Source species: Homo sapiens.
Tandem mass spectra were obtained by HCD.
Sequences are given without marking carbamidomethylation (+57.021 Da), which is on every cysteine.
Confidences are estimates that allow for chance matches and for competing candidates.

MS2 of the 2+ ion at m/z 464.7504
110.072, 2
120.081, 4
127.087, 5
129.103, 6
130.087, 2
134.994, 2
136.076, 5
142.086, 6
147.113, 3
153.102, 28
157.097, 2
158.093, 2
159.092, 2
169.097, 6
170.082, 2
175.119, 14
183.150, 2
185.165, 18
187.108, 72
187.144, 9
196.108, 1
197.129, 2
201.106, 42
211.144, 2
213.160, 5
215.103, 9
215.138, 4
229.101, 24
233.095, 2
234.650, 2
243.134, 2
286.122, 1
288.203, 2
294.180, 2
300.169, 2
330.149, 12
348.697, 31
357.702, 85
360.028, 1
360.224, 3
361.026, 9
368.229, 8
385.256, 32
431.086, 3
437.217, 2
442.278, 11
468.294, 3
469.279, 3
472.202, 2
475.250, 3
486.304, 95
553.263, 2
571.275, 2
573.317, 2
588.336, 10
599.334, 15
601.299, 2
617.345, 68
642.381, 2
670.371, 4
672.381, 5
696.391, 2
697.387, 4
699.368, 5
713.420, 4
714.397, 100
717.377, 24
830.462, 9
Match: DVPMTPLR - firm, 99%
Chemical formula: C40H69N11O12S
Precursor error: +1.6 ppm
Matched intensity: 74%
Bond coverage: 6 of 7
Protein match: BRCA2 and CDKN1A-interacting protein (BCCIP, Q9P287)
Position in protein: 284-291
Neutral mass: 927.486 Da
Interpreted peaks: 158.093 -> y(1)-NH3; 175.119 -> y(1); 183.150 -> internal-PL-CO; 187.108 -> a(2); 197.129 -> internal-VP; 201.106 -> internal-PM-CO; 211.144 -> internal-PL; 215.103 -> b(2); 229.101 -> internal-PM; 233.095 -> internal-MT; 234.650 -> y(4)-H2O++; 288.203 -> y(2); 300.169 -> y(5)-H2O++; 330.149 -> internal-PMT; 348.697 -> y(6)-H2O++; 357.702 -> y(6)++; 368.229 -> y(3)-NH3; 385.256 -> y(3); 468.294 -> y(4)-H2O; 469.279 -> y(4)-NH3; 486.304 -> y(4); 599.334 -> y(5)-H2O; 617.345 -> y(5); 696.391 -> y(6)-H2O; 714.397 -> y(6)